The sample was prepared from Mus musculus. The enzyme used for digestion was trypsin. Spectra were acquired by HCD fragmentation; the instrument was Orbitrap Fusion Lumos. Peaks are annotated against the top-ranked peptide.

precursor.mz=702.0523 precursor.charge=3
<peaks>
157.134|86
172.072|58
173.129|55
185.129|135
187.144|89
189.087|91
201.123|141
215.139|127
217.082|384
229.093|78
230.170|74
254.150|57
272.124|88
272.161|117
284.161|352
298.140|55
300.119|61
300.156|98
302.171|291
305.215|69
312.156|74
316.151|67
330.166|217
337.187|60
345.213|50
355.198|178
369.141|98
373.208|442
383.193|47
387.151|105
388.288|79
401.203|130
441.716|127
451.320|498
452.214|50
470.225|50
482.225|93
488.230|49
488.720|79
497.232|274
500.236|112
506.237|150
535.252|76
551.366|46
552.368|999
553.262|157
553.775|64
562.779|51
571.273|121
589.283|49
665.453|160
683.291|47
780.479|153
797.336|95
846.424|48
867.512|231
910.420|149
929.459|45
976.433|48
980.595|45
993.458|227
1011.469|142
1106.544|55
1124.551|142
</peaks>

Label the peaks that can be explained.
451.320 y(1)+, 552.368 y(2)+, 665.453 y(3)+, 780.479 y(4)+, 867.512 y(5)+, 980.595 y(6)+, 172.072 b(2)+, 229.093 b(3)+, 683.291 b(7)+, 797.336 b(8)+, 910.420 b(9)+, 1011.469 b(10)+, 506.237 b(10)++, 1124.551 b(11)+, 562.779 b(11)++, 846.424 b(9)-CH4SO+, 993.458 b(10)-H2O+, 497.232 b(10)-H2O++, 1106.544 b(11)-H2O+, 553.775 b(11)-H2O++, 173.129 internal LS-CO, 187.144 internal IT-CO, 201.123 internal LS, 215.139 internal IT, 298.140 internal LSD-H2O, 312.156 internal DIT-H2O, 316.151 internal LSD, 330.166 internal DIT, 305.215 whole tag

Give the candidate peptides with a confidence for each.
NGGLGHM[Oxidation]NITLLSDITK[TMTpro]
Posterior probability: 0.85
Could also be: NGGLGH[Oxidation]MNITLLSDITK[TMTpro], 0.15
The fragments leave the site open.

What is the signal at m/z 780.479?
mz=780.479; ion=y(4)+; description=the last 4 residues (DITK), charge 1+

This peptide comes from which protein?
Thioredoxin-dependent peroxide reductase, mitochondrial (Prdx3, P20108), residues 151 to 167 (not unique: other genes encoding it, 1).